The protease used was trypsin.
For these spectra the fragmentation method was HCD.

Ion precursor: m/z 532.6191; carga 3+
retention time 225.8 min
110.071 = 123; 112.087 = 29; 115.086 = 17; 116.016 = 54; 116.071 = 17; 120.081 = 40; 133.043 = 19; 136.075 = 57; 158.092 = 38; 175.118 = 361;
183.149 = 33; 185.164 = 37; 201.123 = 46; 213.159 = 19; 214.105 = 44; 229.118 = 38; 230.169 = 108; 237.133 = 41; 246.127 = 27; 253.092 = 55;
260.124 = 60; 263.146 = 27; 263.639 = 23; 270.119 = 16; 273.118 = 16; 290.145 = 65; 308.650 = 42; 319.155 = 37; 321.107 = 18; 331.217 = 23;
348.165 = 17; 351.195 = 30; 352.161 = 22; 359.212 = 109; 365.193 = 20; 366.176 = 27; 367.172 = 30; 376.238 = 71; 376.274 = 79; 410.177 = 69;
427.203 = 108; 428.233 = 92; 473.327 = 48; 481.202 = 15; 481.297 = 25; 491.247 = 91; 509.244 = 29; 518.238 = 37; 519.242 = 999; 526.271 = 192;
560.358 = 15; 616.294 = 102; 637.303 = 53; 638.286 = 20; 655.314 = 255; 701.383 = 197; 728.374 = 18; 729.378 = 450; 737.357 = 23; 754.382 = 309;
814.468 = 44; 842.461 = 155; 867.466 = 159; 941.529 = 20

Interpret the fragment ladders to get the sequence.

A neutral mass of 1594.835 Da follows from the precursor at m/z 532.6191 with charge 3+.

y series, C-terminal residue first, counted from water plus a proton (19.018):
y1 175.118: +156.100 = R
y2 290.145: +115.027 = D
y3 427.203: +137.058 = H
y4 526.271: +99.068 = V
y5 655.314: +129.043 = E
y6 754.382: +99.068 = V
y7 867.466: +113.084 = L/I
Whole peptide (MH+) minus the last y ion: 728.38 = an open gap

From a start of one proton (1.007), the b ions read from the N-terminal end:
b1 359.212: +358.205 = E with the terminal +229.16
b2 519.242: +160.030 = C(+57.02)
b3 616.294: +97.052 = P
b4 729.378: +113.084 = L/I
b5 842.461: +113.083 = L/I
b6 941.529: +99.068 = V

The spectrum is assigned to [+229.1629]-EC[+57.0215]PLLVEVHDR, calculated mass 1594.834 Da. Caveat: nothing in these steps tells L from I.

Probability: 0.99
Fragment ions:
immonium H 110.071
immonium R-NH3 112.087
immonium C(cam) 133.043
y1-NH3 158.092
y1 175.118
int LV-CO 185.164
int VE-CO 201.123
int LV 213.159
y3²⁺ 214.105
int VE 229.118
intact tag 230.169
int VH 237.133
int HD 253.092
y4²⁺ 263.639
y2-NH3 273.118
y2 290.145
y5-H2O²⁺ 319.155
a1 331.217
int EVH-H2O 348.165
int VHD 352.161
b1 359.212
int EVH 366.176
y3-NH3 410.177
y3 427.203
int EVHD 481.202
a2 491.247
y4-NH3 509.244
b2 519.242
y4 526.271
b3 616.294
y5-H2O 637.303
y5-NH3 638.286
y5 655.314
a4 701.383
b4 729.378
y6-NH3 737.357
y6 754.382
a5 814.468
b5 842.461
y7 867.466
b6 941.529